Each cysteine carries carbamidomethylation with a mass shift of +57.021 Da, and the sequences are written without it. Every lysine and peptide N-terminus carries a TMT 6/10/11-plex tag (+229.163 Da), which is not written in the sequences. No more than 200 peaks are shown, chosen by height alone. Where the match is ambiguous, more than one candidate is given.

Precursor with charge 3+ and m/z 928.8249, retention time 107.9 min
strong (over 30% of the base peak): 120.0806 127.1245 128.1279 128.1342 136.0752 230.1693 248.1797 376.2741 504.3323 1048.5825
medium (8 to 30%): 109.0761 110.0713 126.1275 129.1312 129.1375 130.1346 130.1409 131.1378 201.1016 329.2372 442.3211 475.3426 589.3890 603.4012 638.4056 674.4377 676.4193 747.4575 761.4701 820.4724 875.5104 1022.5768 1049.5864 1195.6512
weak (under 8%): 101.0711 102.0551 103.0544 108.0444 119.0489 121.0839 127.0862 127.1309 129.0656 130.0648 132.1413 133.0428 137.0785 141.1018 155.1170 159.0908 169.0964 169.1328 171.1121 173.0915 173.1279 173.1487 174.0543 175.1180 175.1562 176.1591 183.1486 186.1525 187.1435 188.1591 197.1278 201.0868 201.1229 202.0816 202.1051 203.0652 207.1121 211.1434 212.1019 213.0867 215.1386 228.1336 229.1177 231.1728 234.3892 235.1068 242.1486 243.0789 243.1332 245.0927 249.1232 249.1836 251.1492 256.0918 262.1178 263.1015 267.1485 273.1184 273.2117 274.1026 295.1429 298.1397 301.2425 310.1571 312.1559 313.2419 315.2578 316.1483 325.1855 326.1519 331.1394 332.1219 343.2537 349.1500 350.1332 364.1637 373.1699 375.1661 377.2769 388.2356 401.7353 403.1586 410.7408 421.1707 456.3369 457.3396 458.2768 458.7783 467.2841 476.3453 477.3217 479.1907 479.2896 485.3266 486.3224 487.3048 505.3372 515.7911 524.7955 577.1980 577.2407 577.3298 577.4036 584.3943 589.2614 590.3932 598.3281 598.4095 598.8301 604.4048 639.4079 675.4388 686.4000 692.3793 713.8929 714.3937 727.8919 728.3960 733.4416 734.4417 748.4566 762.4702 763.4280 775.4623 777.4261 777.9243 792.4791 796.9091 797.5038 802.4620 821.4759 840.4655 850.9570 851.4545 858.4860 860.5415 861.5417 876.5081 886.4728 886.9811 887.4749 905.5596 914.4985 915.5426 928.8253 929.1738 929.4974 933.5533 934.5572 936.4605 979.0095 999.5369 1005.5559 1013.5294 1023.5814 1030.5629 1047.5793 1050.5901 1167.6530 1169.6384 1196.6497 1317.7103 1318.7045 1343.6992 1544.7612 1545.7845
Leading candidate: VIFSGSLDFFSDAFFNSAVQK
Confidence in the match: 99%
Chemical formula: C126[13C]8H196N26[15N]2O36; Monoisotopic mass: 2783.4576 Da; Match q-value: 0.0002; Source protein: Dolichyl-diphosphooligosaccharide--protein glycosyltransferase 48 kDa subunit (Ddost, O54734); Location: 240-260; Neutral mass: 2783.453 Da
Annotation: imm. Q 101.0711, imm. F 120.0806, imm. F M+1 121.0839, reporter ion 126.1275, reporter ion 127.1245, reporter ion 127.1309, reporter ion 128.1279, reporter ion 128.1342, reporter ion 129.1312, reporter ion 129.1375, reporter ion 130.1346, reporter ion 130.1409, reporter ion 131.1378, reporter ion M+1 132.1413, int. AV 171.1121, int. SL-CO 173.1279, int. SL 201.1229, int. NS 202.0816, int. SD 203.0652, int. FS-CO 207.1121, int. VQ 228.1336, int. LD 229.1177, cleaved tag 230.1693, cleaved tag M+1 231.1728, int. FS 235.1068, int. SDA-H2O 256.0918, int. FN 262.1178, int. DF 263.1015, int. FF-CO 267.1485, int. NSA 273.1184, int. SDA 274.1026, int. FF 295.1429, int. SLD-H2O 298.1397, a1 301.2425, int. SLD 316.1483, b1 329.2372, int. FNS-H2O 331.1394, int. FSD-H2O 332.1219, int. FNS 349.1500, int. FSD 350.1332, int. GSLD 373.1699, y1 376.2741, y1 M+1 377.2769, int. FSDA 421.1707, b2 442.3211, y2-H2O 486.3224, y2-NH3 487.3048, y2 504.3323, y2 M+1 505.3372, b3 589.3890, b3 M+1 590.3932, y3 603.4012, y3 M+1 604.4048, y4 674.4377, y4 M+1 675.4388, b4 676.4193, b5 733.4416, b5 M+1 734.4417, y5 761.4701, y5 M+1 762.4702, a6 792.4791, b6-H2O 802.4620, b6 820.4724, b6 M+1 821.4759, y6-NH3 858.4860, y6 875.5104, y6 M+1 876.5081, a7 905.5596, b7-H2O 915.5426, p^3 928.8253, b7 933.5533, b7 M+1 934.5572, y7-NH3 1005.5559, y7 1022.5768, y7 M+1 1023.5814, b8 1048.5825, b8 M+1 1049.5864, b8 M+2 1050.5901, a9 1167.6530, y8 1169.6384, b9 1195.6512, b9 M+1 1196.6497

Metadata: The biological source of the sample is Mus musculus. Sample conditions: material: CD4+ T cell blasts; extract: streptavidin affinity purification; mixed: p110δ-AviTag vs control pull-down, unstimulated vs TCR-stimulated. Protein cleavage by trypsin. Which instrument and fragmentation? Q Exactive Plus and HCD.